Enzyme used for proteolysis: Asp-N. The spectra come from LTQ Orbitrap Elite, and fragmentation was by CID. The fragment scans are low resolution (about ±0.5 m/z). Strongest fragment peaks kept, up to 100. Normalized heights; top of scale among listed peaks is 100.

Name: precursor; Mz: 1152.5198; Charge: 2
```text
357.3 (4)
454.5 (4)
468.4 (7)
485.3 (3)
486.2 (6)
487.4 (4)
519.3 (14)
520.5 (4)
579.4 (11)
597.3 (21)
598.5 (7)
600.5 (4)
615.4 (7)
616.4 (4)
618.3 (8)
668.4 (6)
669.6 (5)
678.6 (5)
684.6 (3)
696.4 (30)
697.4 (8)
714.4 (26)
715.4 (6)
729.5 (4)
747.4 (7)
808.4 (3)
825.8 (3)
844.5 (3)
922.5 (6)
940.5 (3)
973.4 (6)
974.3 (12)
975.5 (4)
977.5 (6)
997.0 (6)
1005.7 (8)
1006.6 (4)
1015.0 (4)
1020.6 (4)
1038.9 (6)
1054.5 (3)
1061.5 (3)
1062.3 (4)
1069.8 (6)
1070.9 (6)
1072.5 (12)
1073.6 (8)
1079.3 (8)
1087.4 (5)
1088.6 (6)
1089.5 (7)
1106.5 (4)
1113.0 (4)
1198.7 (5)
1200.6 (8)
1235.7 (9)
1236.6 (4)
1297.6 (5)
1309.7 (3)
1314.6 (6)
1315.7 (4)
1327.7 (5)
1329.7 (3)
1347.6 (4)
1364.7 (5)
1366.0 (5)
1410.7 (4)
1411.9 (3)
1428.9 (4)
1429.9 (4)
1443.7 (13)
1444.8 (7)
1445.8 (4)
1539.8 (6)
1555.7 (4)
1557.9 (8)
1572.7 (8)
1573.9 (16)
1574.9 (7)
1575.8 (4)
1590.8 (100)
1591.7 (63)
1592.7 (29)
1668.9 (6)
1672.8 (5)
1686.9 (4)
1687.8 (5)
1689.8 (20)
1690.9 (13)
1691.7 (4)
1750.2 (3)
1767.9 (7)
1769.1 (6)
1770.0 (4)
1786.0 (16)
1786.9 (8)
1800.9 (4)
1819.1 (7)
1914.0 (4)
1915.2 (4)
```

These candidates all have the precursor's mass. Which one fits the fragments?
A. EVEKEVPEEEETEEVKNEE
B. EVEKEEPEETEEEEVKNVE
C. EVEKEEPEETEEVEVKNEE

A fits best.

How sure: 99%
Peak identities: b4-18 = 468.4, b4 = 486.2, y4 = 519.3, y4 isotope = 520.5, b5-18 = 597.3, y5-18 = 600.5, b5 = 615.4, y5 = 618.3, b6-18 = 696.4, b6 = 714.4, b6 isotope = 715.4, y6-18 = 729.5, y6 = 747.4, b8-18 = 922.5, b8 = 940.5, y16^2+ = 974.3, y8 = 977.5, b17-18^2+ = 1005.7, y9-18 = 1088.6, y9-17 = 1089.5, y9 = 1106.5, b10 = 1198.7, y10 = 1235.7, y10 isotope = 1236.6, b11-18 = 1309.7, b11 = 1327.7, y11-17 = 1347.6, y11 = 1364.7, b12-18 = 1410.7, b13-18 = 1539.8, b13 = 1557.9, y13-18 = 1572.7, y13 = 1590.8, y13 isotope = 1591.7, b14-18 = 1668.9, y14-17 = 1672.8, b14 = 1686.9, b14 isotope = 1687.8, y14 = 1689.8, y14 isotope = 1690.9, b15-18 = 1767.9, b15-18 isotope = 1769.1, b15 = 1786.0, b15 isotope = 1786.9, y15-18 = 1800.9, b16 = 1914.0